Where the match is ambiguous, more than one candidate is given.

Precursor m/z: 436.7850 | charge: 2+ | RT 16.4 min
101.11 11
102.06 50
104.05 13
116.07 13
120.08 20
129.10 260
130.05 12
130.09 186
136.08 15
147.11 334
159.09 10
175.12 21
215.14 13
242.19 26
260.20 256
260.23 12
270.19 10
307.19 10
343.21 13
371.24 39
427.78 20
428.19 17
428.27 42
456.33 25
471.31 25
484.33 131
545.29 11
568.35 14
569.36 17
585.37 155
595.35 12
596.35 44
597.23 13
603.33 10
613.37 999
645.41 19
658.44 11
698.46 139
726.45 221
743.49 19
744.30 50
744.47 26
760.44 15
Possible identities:
1. RLTLEIK - 95%
PTMs: none
Elemental formula: C39H73N11O11
Monoisotopic mass: 871.5491 Da
Explained intensity: 89%
Backbone bonds with an ion: 5 of 6
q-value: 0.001
Protein match: Small ribosomal subunit protein bS18 (rpsR, A0A4P6HMZ9)
Position in protein: 57-63
Order not shown by the fragments: R1-L2
Peak labels:
101.11 11 immonium K
102.06 50 immonium E
104.05 13 unknown
116.07 13 unknown
120.08 20 unknown
129.10 260 y1-H2O+
130.05 12 unknown
130.09 186 y1-NH3+
136.08 15 unknown
147.11 334 y1+
159.09 10 unknown
175.12 21 unknown
215.14 13 internal LT
242.19 26 y2-H2O+
260.20 256 y2+
260.23 12 unknown
270.19 10 b2+
307.19 10 b5++
343.21 13 unknown
371.24 39 b3+
427.78 20 precursor-H2O++
428.19 17 unknown
428.27 42 precursor-NH3++
456.33 25 a4+
471.31 25 unknown
484.33 131 b4+
545.29 11 unknown
568.35 14 unknown
569.36 17 unknown
585.37 155 a5+
595.35 12 unknown
596.35 44 b5-NH3+
597.23 13 unknown
603.33 10 unknown
613.37 999 b5+
645.41 19 unknown
658.44 11 unknown
698.46 139 a6+
726.45 221 b6+
743.49 19 unknown
744.30 50 unknown
744.47 26 unknown
760.44 15 unknown

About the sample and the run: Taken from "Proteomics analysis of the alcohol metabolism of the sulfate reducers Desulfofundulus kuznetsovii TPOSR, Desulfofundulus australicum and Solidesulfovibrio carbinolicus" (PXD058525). Sample conditions: material: cells; genotype: wild type; treatment: electron donor: ethanol; dose: 20 mM; medium: sulfate basal medium with cobalt and vitamin B12; time: mid-exponential phase. Enzymatic digestion was performed using trypsin. Tandem mass spectra were obtained on Orbitrap Exploris 480 by means of HCD fragmentation.